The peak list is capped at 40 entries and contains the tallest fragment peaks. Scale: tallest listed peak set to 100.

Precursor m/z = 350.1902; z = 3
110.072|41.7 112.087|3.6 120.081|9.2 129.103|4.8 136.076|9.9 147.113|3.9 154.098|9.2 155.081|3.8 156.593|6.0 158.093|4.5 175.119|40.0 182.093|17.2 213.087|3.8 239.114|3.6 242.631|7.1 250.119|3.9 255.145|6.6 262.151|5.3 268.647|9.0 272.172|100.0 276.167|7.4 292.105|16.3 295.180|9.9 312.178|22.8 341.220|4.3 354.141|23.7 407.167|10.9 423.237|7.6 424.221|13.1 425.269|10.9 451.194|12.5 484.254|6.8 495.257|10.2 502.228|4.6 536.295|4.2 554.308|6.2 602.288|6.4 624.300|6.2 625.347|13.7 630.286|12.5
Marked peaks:
- imm(H), 110.07
- imm(R-NH3), 112.09
- y2^2, 156.59
- y1-NH3, 158.09
- y1, 175.12
- b2-H2O, 182.09
- b3-H2O, 295.18
- y2, 312.18
- b4, 424.22
- b5, 495.26
- y4-H2O, 536.30
- y4, 554.31
- b6, 624.30
- y5, 625.35
Call: QAIE(-h2o)AEIHR
Chance of being right: 80%

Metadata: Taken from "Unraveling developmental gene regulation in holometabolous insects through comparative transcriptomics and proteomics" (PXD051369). Organism: Bombyx mori. The sample: material: whole animal; time: pupa, day 3 post-pupation; stage: pupa. Enzymatic digestion was performed using trypsin. The instrument in this experiment was Orbitrap Exploris 480; ions were fragmented by HCD.